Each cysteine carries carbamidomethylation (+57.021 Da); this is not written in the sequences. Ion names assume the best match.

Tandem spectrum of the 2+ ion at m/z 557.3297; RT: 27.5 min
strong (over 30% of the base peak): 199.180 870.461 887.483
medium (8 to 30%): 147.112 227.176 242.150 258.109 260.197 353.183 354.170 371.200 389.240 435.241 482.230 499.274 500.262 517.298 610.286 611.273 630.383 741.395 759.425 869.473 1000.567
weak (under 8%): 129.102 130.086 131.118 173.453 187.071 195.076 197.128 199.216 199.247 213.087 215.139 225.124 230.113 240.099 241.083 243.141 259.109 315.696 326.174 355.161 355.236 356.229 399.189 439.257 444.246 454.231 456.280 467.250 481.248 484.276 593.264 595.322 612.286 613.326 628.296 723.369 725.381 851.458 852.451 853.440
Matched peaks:
147.112 y(1)
260.197 y(2)
389.240 y(3)
517.298 y(4)
630.383 y(5)
315.696 y(5) 2+
759.425 y(6)
887.483 y(7)
444.246 y(7) 2+
1000.567 y(8)
227.176 b(2)
355.236 b(3)
484.276 b(4)
129.102 y(1)-H2O
130.086 y(1)-NH3
869.473 y(7)-H2O
870.461 y(7)-NH3
435.241 y(7)-H2O 2+
467.250 b(4)-NH3
199.180 a(2)
456.280 a(4)
230.113 internal QE-CO
240.099 internal QE-H2O
242.150 internal IQ
258.109 internal QE
ID: IIQELQELK, almost certain, 99%
PTMs: none
Theoretical neutral mass: 1112.6441 Da
Precursor error: +0.6 ppm
Bond coverage: 8 of 8
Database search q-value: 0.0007
Species: Fusobacterium nucleatum
Neutral mass: 1112.645 Da
Residues the ladder does not order: none

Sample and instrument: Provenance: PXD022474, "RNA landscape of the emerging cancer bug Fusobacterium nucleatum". The sample was taken from Fusobacterium nucleatum subsp. nucleatum ATCC 23726. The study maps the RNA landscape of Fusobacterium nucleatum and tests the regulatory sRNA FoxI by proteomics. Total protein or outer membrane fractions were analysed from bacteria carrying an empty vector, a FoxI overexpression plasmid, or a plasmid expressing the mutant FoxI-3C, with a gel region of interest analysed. Experimental condition: strain: ATCC 23726. Cleavage enzyme: trypsin. Which instrument and fragmentation? Orbitrap Fusion and HCD.